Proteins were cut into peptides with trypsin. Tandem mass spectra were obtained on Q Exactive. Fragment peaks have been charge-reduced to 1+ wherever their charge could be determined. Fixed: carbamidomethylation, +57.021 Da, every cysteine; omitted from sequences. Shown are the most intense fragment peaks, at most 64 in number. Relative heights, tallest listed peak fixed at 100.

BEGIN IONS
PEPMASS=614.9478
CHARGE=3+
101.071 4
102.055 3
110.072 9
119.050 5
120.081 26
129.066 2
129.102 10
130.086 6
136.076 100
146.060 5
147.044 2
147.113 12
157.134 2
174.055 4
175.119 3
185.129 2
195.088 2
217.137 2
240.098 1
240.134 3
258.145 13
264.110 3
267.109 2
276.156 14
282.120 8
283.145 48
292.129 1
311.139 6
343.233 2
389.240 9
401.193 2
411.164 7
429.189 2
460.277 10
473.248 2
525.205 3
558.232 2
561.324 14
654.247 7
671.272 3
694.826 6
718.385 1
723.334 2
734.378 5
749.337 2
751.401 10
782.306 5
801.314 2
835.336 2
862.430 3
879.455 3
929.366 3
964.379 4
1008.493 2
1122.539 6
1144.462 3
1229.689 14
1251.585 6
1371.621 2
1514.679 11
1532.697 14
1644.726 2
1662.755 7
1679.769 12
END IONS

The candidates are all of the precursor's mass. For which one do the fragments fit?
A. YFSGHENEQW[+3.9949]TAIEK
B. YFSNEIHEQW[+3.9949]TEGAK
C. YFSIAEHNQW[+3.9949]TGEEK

YFSGHENEQW[+3.9949]TAIEK, choice A.

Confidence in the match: probable
Labelled peaks: 147.11: y1; 276.16: y2; 389.24: y3; 460.28: y4; 561.32: y5; 751.40: y6; 879.46: y7; 1008.49: y8; 1122.54: y9; 1251.59: y10; 694.83: y11++; 723.33: y12++; 1532.70: y13; 1679.77: y14; 311.14: b2; 835.34: b7; 964.38: b8; 129.10: y1-H2O; 130.09: y1-NH3; 258.15: y2-H2O; 734.38: y6-NH3; 862.43: y7-NH3; 1371.62: y11-NH3; 1514.68: y13-H2O; 283.15: a2; 157.13: internal AI-CO; 185.13: internal AI; 195.09: internal GH; 264.11: internal SGH-H2O; 267.11: internal HE; 282.12: internal SGH; 292.13: internal W[+3.9949]T; 411.16: internal SGHE; 429.19: internal FSGH; 101.07: imm(Q); 102.06: imm(E); 110.07: imm(H); 120.08: imm(F); 136.08: imm(Y)